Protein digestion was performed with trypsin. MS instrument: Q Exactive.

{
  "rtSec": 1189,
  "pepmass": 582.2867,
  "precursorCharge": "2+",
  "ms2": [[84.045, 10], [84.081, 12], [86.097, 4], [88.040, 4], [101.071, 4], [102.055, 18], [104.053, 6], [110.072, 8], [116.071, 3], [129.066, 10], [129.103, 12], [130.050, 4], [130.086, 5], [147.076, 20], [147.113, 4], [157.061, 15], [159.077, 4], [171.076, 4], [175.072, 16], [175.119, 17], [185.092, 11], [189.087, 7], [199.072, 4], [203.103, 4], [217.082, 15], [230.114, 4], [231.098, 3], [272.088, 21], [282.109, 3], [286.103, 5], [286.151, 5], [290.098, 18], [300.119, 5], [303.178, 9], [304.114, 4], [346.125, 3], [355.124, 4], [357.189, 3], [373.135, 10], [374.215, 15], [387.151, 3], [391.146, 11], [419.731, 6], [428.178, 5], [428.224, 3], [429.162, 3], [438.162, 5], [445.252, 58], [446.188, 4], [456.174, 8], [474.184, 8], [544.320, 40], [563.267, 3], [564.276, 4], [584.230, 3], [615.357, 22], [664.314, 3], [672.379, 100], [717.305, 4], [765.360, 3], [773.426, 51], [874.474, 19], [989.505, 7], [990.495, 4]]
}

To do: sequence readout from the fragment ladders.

Precursor neutral mass is 1162.559 Da (m/z 582.2867, charge state 2+).

y series from the C-terminal end, starting value H2O + H+ (19.018):
y1 175.119: +156.101 = R
y2 303.178: +128.059 = Q
y3 374.215: +71.037 = A
y4 445.252: +71.037 = A
y5 544.320: +99.068 = V
y6 615.357: +71.037 = A
y7 672.379: +57.022 = G
y8 773.426: +101.047 = T
y9 874.474: +101.048 = T
y10 989.505: +115.031 = D
What remains between the final y ion and the whole peptide (MH+)? 174.06 = a mass that would fit S + S

b ions read from the N-terminal end; the starting point is a proton (1.007):
b2 175.072: +174.065 = a mass that would fit S + S
b3 290.098: +115.026 = D
b4 391.146: +101.048 = T

Sequence with mass gaps: [gap 174.065]DTTGAVAAQR.

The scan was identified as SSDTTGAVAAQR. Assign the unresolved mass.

174.065: SS, 174.064 by calculation
The whole peptide comes to 1162.558 Da, against 1162.559 measured.

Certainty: confident
Annotation:
Q-NH3 immonium: 84.045
D immonium: 88.040
Q immonium: 101.071
int. GA: 129.066
a2: 147.076
b2-H2O: 157.061
int. TG: 159.077
b2: 175.072
y1: 175.119
int. TT-H2O: 185.092
int. DT-CO: 189.087
int. DT-H2O: 199.072
int. TT: 203.103
int. DT: 217.082
int. TGA: 230.114
b3-H2O: 272.088
int. SDT-H2O: 286.103
y2-NH3: 286.151
b3: 290.098
y2: 303.178
int. SDT: 304.114
y3-NH3: 357.189
b4-H2O: 373.135
y3: 374.215
b4: 391.146
y4-NH3: 428.224
y4: 445.252
b5-H2O: 474.184
y5: 544.320
y6: 615.357
y7: 672.379
y8: 773.426
y9: 874.474
y10: 989.505